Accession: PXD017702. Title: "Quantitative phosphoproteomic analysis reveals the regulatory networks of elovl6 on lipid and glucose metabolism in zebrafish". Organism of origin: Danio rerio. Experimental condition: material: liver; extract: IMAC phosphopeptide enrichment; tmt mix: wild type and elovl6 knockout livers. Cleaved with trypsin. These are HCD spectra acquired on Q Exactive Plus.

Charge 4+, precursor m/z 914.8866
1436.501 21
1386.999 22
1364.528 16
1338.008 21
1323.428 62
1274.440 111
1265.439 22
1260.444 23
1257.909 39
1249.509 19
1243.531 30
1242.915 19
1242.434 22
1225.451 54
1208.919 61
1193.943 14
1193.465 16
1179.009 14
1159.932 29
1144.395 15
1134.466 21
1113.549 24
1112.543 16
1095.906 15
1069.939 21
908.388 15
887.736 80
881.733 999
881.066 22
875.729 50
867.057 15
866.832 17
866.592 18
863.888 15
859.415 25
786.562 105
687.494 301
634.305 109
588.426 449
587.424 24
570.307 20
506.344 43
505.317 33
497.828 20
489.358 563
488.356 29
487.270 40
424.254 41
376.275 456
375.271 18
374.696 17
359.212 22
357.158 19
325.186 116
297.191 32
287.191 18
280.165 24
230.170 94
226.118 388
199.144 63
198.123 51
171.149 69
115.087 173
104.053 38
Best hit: (+229.16)-EQM(+15.99)PQC(+57.02)DDDS(+79.97)GDS(+79.97)DREDEMPQVVVLK(+229.16)
Match probability: 0.99
Modifications: a TMT 6/10/11-plex tag on the N-terminus, oxidation on M3, carbamidomethylation on C6, phosphorylation on S10, phosphorylation on S13 and a TMT 6/10/11-plex tag on K26 | Neutral mass: 3655.517 Da | Order not shown by the fragments: P4-Q5, C6-D7, S10-E18, P20-Q21
Assignments: 104.05 is imm. M, 171.15 is int VV-CO, 198.12 is int PQ-CO, 199.14 is int VV, 226.12 is int PQ, 230.17 is intact tag, 325.19 is int PQV, 357.16 is int MPQ, 359.21 is b1, 376.28 is y1, 424.25 is int PQVV, 487.27 is b2, 489.36 is y2, 497.83 is y7-NH3²⁺, 506.34 is y7²⁺, 570.31 is b3-CH4SO, 588.43 is y3, 634.31 is b3, 687.49 is y4, 786.56 is y5, 859.42 is b5, 1134.47 is b7, 1144.40 is b17-H3PO4²⁺, 1208.92 is b18-H3PO4²⁺, 1249.51 is b8, 1257.91 is b18²⁺, 1274.44 is b19-H3PO4²⁺, 1323.43 is b19²⁺, 1364.53 is b9, 1387.00 is b21-H3PO4²⁺